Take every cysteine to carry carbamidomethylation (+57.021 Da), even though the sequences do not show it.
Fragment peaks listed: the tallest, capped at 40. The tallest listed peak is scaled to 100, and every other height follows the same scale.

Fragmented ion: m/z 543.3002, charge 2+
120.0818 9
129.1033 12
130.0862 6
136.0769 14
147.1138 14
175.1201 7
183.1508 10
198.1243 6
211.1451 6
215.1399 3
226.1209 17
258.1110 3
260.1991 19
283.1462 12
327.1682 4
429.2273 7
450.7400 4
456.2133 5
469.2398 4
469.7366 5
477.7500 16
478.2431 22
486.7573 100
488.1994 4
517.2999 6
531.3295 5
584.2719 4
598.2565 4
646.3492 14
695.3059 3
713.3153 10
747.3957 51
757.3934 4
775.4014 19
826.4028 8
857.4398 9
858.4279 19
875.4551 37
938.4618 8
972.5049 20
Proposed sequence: LPQTEQELK
ID confidence: almost certain
Monoisotopic mass: 1084.5764 Da | Share of listed intensity explained: 81% | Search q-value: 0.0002 | Source protein: Structural maintenance of chromosomes protein 4 (SMC4, Q9NTJ3) | Protein positions: 548-556 | Taxon: Homo sapiens | Residues whose order the peaks leave open: Q6-E7
Fragment matches:
mz,ion
129.1033,y1-H2O
130.0862,y1-NH3
147.1138,y1
183.1508,a2
198.1243,int(PQ-CO)
211.1451,b2
226.1209,int(PQ)
258.1110,int(EQ)
260.1991,y2
327.1682,int(PQT)
429.2273,y7-H2O 2+
456.2133,int(PQTE)
477.7500,y8-H2O 2+
478.2431,y8-NH3 2+
486.7573,y8 2+
488.1994,int(TEQE)
517.2999,y4
584.2719,int(PQTEQ)
646.3492,y5
713.3153,int(PQTEQE)
747.3957,y6
826.4028,b7
857.4398,y7-H2O
858.4279,y7-NH3
875.4551,y7
972.5049,y8

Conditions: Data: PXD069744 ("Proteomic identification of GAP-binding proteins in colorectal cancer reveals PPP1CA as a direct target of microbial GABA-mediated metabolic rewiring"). The origin of the sample is Homo sapiens. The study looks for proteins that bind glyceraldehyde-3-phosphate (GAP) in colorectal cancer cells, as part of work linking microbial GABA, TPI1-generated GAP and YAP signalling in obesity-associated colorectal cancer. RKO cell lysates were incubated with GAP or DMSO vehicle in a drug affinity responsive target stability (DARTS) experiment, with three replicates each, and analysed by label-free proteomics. Protein digestion was performed with trypsin. Instrument = Orbitrap Fusion Lumos; fragmentation = HCD.